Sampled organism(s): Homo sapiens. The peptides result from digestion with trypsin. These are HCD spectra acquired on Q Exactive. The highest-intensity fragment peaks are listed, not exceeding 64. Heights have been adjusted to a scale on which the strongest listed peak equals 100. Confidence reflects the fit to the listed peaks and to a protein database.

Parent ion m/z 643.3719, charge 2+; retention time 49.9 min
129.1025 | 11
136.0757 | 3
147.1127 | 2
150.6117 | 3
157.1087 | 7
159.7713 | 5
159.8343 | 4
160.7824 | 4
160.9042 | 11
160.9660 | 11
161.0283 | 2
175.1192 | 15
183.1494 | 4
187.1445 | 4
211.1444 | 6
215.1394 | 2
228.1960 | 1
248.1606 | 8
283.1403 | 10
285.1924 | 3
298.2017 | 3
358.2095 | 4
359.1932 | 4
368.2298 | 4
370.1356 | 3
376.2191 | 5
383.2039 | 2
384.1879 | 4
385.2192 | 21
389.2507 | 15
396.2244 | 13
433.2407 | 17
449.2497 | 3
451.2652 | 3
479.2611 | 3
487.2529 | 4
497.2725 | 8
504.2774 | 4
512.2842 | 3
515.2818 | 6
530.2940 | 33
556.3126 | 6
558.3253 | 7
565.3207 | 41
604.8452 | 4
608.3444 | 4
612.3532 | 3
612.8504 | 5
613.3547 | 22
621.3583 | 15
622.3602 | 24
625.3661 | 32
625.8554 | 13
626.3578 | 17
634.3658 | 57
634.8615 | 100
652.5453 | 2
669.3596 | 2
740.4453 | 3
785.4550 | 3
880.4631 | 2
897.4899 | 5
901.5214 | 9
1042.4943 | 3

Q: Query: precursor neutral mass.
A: The neutral mass is 1284.729 Da, from (m/z − 1.00728) × 2.

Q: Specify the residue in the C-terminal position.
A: Arginine (R).

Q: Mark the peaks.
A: y1-H2O+ at 157.1087 | y1+ at 175.1192 | internal IT-CO at 187.1445 | internal IT at 215.1394 | b3+ at 385.2192 | y3+ at 389.2507 | b8++ at 449.2497 | y8++ at 451.2652 | y4-NH3+ at 487.2529 | b9-NH3++ at 497.2725 | y4+ at 504.2774 | b10++ at 556.3126 | y10++ at 565.3207 | b6+ at 626.3578 | p-H2O++ at 634.3658 | p-NH3++ at 634.8615 | b8-NH3+ at 880.4631 | b8+ at 897.4899 | y8+ at 901.5214

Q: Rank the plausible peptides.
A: RLDIAGRDITR, firm

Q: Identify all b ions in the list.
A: b3, b6, b8 and b10.